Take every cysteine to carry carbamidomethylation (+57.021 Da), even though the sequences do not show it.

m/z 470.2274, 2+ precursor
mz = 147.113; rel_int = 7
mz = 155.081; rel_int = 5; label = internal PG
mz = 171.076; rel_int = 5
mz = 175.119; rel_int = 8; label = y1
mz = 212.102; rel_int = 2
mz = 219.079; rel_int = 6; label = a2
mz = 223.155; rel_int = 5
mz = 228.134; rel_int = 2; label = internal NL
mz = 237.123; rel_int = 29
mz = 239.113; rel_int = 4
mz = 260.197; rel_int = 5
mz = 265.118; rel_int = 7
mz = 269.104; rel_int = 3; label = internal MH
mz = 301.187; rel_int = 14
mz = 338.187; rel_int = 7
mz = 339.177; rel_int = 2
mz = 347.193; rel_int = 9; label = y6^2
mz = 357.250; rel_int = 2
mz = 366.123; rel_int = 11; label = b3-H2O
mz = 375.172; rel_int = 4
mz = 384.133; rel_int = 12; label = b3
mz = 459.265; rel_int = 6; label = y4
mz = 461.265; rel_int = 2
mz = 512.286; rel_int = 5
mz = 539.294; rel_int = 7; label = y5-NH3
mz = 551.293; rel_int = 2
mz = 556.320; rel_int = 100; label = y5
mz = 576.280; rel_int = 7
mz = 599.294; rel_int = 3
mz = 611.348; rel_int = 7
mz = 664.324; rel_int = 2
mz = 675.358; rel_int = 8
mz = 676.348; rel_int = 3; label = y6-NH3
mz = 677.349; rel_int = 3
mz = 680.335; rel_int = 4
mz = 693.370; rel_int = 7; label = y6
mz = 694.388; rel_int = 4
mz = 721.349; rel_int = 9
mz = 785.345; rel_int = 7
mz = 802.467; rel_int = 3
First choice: DMHPGNLR
Assignment confidence: 0.99
Other candidates: n/a
Modifications: none
Calculated monoisotopic mass: 938.4392 Da
Precursor mass error: +1.1 ppm
Matched intensity: 53%
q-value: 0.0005
From protein: Putative globin (Bd2638, Q6MJX8)

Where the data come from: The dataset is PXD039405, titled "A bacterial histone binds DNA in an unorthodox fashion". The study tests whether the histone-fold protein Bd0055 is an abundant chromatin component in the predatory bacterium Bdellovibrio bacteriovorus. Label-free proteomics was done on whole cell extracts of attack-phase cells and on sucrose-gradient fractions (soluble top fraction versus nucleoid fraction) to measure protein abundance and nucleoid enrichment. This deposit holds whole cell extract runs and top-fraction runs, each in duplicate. Proteins were subjected to digestion with trypsin. Fragment ions were generated by HCD.